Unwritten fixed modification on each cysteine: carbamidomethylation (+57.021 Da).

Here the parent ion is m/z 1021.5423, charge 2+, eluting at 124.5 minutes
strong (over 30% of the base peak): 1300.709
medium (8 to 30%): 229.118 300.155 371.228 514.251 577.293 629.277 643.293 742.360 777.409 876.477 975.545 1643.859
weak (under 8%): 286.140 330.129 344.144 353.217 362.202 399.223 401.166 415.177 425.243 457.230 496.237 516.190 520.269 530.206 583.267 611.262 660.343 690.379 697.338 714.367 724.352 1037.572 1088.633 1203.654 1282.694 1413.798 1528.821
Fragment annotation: y4 at 362.202; y6 at 520.269; y7 at 577.293; y8 at 690.379; y9 at 777.409; y10 at 876.477; y11 at 975.545; y12 at 1088.633; y13 at 1203.654; y14 at 1300.709; y15 at 1413.798; y16 at 1528.821; y17 at 1643.859; b2 at 229.118; b3 at 300.155; b4 at 399.223; b5 at 514.251; b6 at 629.277; b7 at 742.360; y14-H2O at 1282.694; b5-H2O at 496.237; b6-H2O at 611.262; b7-H2O at 724.352; a4 at 371.228; a7 at 714.367; int DAV at 286.140; int VDD at 330.129; int DDL at 344.144; int DAVD at 401.166
Plausible peptides:
1. LDAVDDLPDLVVSLGSAGSAK (confidence 0.99)
Formula: C88H148N22O33 | Calculated monoisotopic mass: 2041.0579 Da | Precursor error: +5.9 ppm | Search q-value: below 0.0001 | Stretches of unproven order: L1-D2, S16-A17, G18-K21

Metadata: The peptides result from digestion with trypsin. Instrument used: Orbitrap Exploris 480. Fragmentation used: HCD.